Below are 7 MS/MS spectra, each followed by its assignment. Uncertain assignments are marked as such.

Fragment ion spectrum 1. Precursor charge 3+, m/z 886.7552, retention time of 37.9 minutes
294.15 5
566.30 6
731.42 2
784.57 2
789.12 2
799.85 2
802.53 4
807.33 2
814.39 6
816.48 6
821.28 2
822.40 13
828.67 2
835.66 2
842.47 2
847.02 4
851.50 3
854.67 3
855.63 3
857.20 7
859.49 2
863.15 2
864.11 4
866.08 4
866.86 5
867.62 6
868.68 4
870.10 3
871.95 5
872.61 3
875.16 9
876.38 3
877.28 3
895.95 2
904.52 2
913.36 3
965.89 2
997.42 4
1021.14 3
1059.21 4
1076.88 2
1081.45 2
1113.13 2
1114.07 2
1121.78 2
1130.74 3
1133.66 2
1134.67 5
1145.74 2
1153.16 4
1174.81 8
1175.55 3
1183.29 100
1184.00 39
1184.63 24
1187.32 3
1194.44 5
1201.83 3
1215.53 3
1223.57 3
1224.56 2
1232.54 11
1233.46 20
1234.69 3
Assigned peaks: y8 = 904.52; y10 = 1145.74; y15(2+) = 895.95; y19(2+) = 1134.67; y20(2+) = 1183.29; y21(2+) = 1232.54; y21(3+) = 822.40; b3 = 294.15; b22-18(2+) = 1233.46
Best candidate: GHVPC(cam)DSDRFQVDLQC(pam)GSSVKPR
Assignment confidence: 30%
Observed mass: 2657.244 Da

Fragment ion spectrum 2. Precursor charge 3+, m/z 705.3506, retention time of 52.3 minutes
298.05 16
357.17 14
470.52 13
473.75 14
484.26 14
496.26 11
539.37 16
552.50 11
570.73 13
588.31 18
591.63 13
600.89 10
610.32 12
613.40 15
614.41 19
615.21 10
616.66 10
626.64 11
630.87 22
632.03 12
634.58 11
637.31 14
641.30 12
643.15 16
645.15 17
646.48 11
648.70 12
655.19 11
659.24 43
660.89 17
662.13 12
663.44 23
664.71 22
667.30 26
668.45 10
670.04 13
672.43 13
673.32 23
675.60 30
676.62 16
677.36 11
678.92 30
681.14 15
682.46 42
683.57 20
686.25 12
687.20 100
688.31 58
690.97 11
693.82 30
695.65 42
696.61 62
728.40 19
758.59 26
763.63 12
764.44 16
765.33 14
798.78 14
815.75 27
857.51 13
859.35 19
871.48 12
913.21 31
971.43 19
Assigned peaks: y5 = 588.31; y6 = 659.24; y15(2+) = 815.75; b5 = 484.26; b9 = 913.21; b12(2+) = 614.41; b13(2+) = 678.92; b14(2+) = 728.40; y6-18 = 641.30
Best candidate: LEAAVTQAEQQ(deam)GEVALNDAR
Assignment confidence: 35%
Other candidates: LEAAVTQAEQ(deam)QGEVALNDAR (30%); LEAAVTQ(deam)AEQQGEVALNDAR (10%)
The peaks do not settle the modification site.
Observed mass: 2113.030 Da

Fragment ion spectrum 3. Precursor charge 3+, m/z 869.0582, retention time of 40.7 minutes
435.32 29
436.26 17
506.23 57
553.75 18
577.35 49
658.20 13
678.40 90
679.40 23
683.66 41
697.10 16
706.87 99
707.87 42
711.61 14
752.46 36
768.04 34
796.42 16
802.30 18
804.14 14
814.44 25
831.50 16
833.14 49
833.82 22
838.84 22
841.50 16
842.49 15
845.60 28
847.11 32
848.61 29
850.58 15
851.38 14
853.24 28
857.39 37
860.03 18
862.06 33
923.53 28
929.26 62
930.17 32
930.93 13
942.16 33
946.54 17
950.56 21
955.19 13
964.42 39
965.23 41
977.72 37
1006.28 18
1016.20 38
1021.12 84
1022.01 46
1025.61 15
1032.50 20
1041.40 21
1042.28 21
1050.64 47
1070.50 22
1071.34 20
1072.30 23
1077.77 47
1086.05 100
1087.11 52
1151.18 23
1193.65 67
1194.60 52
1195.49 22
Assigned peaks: y3 = 435.32; y4 = 506.23; y5 = 577.35; y6 = 678.40; y11(2+) = 658.20; y12(2+) = 706.87; y14(2+) = 833.82; y15(2+) = 862.06; y16(2+) = 942.16; y17(2+) = 977.72; y18(2+) = 1021.12; y19(2+) = 1070.50; y22(3+) = 845.60; b11 = 1193.65; b14(2+) = 752.46; b17(2+) = 964.42; b19(2+) = 1050.64; b20(2+) = 1086.05; y6 M+1 = 679.40; b11 M+1 = 1194.60
Best candidate: AFSC(cam)VSAC(cam)GPRPGRC(cam)C(triox)ITAAPYR
Assignment confidence: 85%
Theoretical neutral mass: 2604.1454 Da | Observed mass: 2604.153 Da

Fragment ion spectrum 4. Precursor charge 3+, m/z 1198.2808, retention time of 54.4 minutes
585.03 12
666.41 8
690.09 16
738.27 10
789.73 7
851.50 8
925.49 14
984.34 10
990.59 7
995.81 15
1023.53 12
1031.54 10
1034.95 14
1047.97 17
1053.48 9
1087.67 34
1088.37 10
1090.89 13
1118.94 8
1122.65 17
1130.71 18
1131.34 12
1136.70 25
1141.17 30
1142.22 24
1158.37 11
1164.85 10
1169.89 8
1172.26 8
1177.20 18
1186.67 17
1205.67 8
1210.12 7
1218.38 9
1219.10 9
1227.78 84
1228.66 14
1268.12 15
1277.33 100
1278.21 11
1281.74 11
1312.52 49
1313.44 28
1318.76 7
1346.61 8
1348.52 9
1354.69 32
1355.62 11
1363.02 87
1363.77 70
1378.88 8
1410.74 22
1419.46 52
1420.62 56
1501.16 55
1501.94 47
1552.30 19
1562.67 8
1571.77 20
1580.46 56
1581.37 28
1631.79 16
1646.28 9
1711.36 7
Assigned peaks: y9 = 1031.54; y10(2+) = 585.03; y12 = 1378.88; y12(2+) = 690.09; y16(2+) = 925.49; y19(2+) = 1090.89; y20(2+) = 1141.17; y25(2+) = 1363.02; y26(2+) = 1419.46; y27(2+) = 1501.16; y30(3+) = 1087.67; b31(2+) = 1646.28; b7-18 = 738.27; b10-18 = 1023.53; b11-18 = 1122.65; y11 or b24(2+) = 1281.74; y24(2+) or b13 = 1312.52
Best candidate: GEFTGTYITAVTATSNEIKE(me)SPLHGTQNTINKR
Assignment confidence: 20%
Other candidates: GEFTGTYITAVTATSNEIK(me)ESPLHGTQNTINKR (15%)
The peaks do not settle the modification site.
Observed mass: 3591.821 Da

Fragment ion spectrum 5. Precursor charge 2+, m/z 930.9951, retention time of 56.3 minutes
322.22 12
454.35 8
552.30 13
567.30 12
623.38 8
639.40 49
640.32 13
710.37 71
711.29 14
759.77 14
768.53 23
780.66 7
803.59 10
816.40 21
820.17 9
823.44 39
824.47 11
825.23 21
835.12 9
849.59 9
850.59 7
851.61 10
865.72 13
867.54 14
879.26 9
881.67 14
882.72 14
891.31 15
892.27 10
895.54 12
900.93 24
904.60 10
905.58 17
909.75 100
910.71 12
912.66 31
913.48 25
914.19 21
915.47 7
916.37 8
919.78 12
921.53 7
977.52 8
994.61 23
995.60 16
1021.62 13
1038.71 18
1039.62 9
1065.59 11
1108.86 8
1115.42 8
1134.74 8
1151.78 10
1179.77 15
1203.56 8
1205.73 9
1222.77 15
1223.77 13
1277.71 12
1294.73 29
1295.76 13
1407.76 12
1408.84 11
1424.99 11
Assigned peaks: y2 = 322.22; y4 = 552.30; y5 = 639.40; y6 = 710.37; y7 = 823.44; y14(2+) = 825.23; b9 = 1038.71; b10 = 1151.78; b11 = 1222.77; b9-17 = 1021.62; b10-17 = 1134.74; b11-17 = 1205.73; b13-17 = 1407.76; y5 M+1 = 640.32; y6 M+1 = 711.29; y7 M+1 = 824.47; b9 M+1 = 1039.62; b11 M+1 = 1223.77; b13-17 M+1 = 1408.84
Best candidate: LVVQID(cam)NAKLASDDFR
Assignment confidence: 40%
Other candidates: LVVQIDNAK(cam)LASDDFR (30%)
The peaks do not settle the modification site.
Observed mass: 1859.976 Da

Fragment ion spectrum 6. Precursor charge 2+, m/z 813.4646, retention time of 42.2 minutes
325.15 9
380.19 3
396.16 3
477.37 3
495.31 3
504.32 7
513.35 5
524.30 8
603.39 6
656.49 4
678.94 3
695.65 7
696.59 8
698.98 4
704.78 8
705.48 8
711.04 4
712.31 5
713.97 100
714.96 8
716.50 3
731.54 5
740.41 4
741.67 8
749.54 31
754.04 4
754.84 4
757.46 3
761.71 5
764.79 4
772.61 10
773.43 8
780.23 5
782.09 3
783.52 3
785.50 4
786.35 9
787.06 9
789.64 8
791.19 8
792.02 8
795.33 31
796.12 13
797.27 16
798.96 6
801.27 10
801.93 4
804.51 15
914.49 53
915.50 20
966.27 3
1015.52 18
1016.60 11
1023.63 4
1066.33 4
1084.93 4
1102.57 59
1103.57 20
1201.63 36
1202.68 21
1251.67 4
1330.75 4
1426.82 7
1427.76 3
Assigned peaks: y4 = 504.32; y5 = 603.39; y6 = 716.50; y8 = 914.49; y9 = 1015.52; y10 = 1102.57; y11 = 1201.63; y13 = 1426.82; y13(2+) = 713.97; y14(2+) = 749.54; b5 = 524.30; b7 = 712.31; b10 = 1023.63; b12 = 1251.67; y13-18(2+) = 704.78; parent-18(2+) = 804.51; y8 M+1 = 915.50; y9 M+1 = 1016.60; y10 M+1 = 1103.57; y11 M+1 = 1202.68; y13 M+1 = 1427.76
Best candidate: KAPQVSTPTLVEVSR(me)
Assignment confidence: 45%
Other candidates: KAPQVSTPTLVE(me)VSR (30%)
The peaks do not settle the modification site.
Observed mass: 1624.915 Da

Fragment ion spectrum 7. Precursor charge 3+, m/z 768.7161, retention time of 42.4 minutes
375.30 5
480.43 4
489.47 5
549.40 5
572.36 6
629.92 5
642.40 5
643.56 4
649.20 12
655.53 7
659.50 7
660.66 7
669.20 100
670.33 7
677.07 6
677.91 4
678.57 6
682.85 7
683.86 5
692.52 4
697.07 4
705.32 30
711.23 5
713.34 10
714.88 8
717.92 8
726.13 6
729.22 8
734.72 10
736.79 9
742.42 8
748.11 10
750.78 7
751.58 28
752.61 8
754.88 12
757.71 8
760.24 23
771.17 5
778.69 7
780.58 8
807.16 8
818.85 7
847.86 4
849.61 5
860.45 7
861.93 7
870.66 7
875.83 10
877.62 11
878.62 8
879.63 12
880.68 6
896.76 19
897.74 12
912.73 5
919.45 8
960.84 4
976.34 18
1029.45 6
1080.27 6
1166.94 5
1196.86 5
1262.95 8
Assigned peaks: y4 = 549.40; y6 = 778.69; y7 = 877.62; y15(2+) = 875.83; b7 = 669.20; b9 = 896.76; b13(2+) = 649.20; y5-18 = 659.50; y13-18(2+) = 760.24; b8-17 = 751.58; b9-17 = 879.63; b7 M+1 = 670.33; b8-17 M+1 = 752.61; b9-17 M+1 = 880.68; b9 M+1 = 897.74
Best candidate: GALILSNVQPSDTMVTQC(cam)E(me)AR
Assignment confidence: 35%
Other candidates: GALILSNVQPSDTMVTQC(cam)EAR(me) (5%)
The peaks do not settle the modification site.
Observed mass: 2303.126 Da

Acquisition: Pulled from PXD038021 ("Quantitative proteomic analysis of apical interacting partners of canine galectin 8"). The sample analysed here came from Canis lupus familiaris. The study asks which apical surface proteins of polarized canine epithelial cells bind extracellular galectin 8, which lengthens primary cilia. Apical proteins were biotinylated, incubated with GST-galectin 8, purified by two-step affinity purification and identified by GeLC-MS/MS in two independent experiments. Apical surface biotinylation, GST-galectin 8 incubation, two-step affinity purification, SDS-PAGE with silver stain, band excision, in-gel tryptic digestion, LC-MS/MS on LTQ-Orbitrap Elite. Proteins were digested with trypsin. Precursors were fragmented using CID; instrument: LTQ Orbitrap Elite. Fragment masses are of low resolution, good to about 0.5 m/z.